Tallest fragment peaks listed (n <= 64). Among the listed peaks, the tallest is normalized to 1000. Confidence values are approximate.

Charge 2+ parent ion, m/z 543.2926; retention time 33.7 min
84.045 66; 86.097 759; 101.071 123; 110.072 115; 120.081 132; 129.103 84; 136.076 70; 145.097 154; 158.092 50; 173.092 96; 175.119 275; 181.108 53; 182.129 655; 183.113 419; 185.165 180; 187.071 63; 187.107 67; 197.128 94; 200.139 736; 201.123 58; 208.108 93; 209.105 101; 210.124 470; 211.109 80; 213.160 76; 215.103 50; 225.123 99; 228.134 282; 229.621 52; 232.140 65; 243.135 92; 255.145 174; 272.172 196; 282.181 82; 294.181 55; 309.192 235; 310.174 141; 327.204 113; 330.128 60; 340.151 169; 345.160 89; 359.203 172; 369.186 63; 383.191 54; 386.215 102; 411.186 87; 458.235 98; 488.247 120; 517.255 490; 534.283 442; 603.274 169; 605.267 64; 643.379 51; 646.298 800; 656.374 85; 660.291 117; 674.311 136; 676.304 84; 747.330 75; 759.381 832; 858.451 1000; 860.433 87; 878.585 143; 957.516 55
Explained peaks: 175.12 y1, 272.17 y2, 386.22 y3, 517.26 y4, 646.30 y5, 759.38 y6, 858.45 y7, 957.52 y8, 228.13 b2, 327.20 b3, 158.09 y1-NH3, 255.15 y2-NH3, 369.19 y3-NH3, 210.12 b2-H2O, 211.11 b2-NH3, 309.19 b3-H2O, 310.17 b3-NH3, 101.07 a1, 200.14 a2, 534.28 precursor-H2O 2+, 185.17 int VI-CO, 213.16 int VI, 225.12 int IE-H2O, 243.14 int IE, 84.05 imm(E-H2O), 86.10 imm(L/I)
Putative peptide: QVVIEMNPR
Chance of being right: 99%
Monoisotopic mass: 1084.5699 Da | Error: +0.7 ppm | Share of listed intensity explained: 64% | Bond coverage: 8 of 8 | Order taken from the database: none

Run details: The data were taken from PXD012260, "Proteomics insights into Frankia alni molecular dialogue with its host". In terms of species, the sample is from Frankia alni ACN14a. Sample details: strain: ACN14a. Proteolysis was carried out with trypsin. Note that the instrument was Q Exactive.